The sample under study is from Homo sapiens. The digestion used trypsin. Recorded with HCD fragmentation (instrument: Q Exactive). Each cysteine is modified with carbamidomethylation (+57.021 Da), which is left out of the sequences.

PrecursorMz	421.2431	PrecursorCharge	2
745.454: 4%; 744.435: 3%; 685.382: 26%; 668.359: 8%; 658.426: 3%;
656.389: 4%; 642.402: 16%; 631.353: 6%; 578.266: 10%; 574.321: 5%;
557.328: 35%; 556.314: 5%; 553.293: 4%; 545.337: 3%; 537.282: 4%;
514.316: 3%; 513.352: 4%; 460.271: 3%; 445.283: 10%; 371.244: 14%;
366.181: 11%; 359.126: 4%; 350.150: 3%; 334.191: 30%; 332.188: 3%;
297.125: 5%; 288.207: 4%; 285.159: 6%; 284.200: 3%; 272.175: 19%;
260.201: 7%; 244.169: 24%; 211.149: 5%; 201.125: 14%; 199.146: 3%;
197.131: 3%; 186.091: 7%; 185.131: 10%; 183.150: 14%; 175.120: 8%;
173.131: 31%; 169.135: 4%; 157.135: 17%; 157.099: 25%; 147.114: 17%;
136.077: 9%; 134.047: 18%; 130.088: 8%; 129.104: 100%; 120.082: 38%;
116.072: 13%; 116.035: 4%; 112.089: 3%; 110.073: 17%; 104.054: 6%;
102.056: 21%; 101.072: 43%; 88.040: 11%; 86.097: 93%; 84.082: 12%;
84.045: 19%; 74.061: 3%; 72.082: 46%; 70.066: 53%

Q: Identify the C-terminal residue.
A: Proline (P).

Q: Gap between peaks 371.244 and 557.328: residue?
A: The residue matching the gap of 186.084 is tryptophan (W), residue mass 186.079.

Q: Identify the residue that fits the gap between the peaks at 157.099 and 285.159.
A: They sit 128.060 apart, and that matches glutamine (Q) (residue mass 128.059).

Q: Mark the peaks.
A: 70.07 [P immonium], 72.08 [V immonium], 84.05 [Q-17 immonium], 101.07 [Q immonium], 112.09 [R-17 immonium], 116.07 [y1], 129.10 [a2], 157.10 [b2], 272.18 [y2], 285.16 [b3], 371.24 [y3], 557.33 [y4], 668.36 [y5-17], 685.38 [y5]

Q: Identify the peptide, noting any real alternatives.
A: GVQWVRP - high, 95%

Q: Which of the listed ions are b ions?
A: b2 and b3.

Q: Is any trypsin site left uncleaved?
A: No site was missed.